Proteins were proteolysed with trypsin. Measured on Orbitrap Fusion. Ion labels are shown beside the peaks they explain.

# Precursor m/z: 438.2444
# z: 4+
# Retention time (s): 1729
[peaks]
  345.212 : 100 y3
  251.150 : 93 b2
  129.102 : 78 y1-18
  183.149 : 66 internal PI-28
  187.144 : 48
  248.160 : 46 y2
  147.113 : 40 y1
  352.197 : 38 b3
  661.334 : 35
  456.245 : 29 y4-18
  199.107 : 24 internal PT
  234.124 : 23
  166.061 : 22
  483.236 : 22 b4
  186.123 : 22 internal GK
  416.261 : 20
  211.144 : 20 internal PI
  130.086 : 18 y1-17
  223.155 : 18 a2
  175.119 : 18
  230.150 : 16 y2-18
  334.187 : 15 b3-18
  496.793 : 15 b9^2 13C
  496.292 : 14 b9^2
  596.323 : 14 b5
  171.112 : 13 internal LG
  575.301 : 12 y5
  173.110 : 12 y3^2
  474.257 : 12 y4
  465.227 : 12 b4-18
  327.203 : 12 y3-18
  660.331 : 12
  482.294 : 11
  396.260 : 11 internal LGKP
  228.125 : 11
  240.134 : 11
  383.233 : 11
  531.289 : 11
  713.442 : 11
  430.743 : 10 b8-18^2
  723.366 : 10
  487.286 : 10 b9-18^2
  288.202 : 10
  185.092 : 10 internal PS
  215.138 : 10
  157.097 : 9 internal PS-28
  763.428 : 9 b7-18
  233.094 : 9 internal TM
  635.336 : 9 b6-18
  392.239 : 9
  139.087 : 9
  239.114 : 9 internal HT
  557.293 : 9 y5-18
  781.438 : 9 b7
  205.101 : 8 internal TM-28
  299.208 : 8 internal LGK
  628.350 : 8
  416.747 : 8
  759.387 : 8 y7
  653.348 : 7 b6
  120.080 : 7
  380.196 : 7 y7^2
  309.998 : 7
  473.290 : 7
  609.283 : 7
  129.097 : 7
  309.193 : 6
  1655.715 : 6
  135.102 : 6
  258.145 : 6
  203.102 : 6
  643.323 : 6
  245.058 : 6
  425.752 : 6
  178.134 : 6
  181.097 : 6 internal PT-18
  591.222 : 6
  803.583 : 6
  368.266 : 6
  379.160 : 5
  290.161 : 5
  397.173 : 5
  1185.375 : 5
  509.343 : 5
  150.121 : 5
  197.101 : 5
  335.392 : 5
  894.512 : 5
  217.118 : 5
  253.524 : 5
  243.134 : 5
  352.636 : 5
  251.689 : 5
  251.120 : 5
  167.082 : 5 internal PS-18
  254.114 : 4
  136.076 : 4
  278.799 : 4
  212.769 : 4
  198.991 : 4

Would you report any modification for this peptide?
Negative.

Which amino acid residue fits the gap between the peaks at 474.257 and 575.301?
Gap 101.044: threonine (T), residue mass 101.048.

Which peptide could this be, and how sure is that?
LHTMLGKPIPSTEPTK
Confidence in the match: high

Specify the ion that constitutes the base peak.
The ion y3 gives the peak at m/z 345.212; it corresponds to the last 3 residues (PTK), charge 1+.

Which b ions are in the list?
b2, b3, b4, b5, b6, b7 and b9.

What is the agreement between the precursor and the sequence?
Expected m/z 438.2446; deviation -0.6 ppm.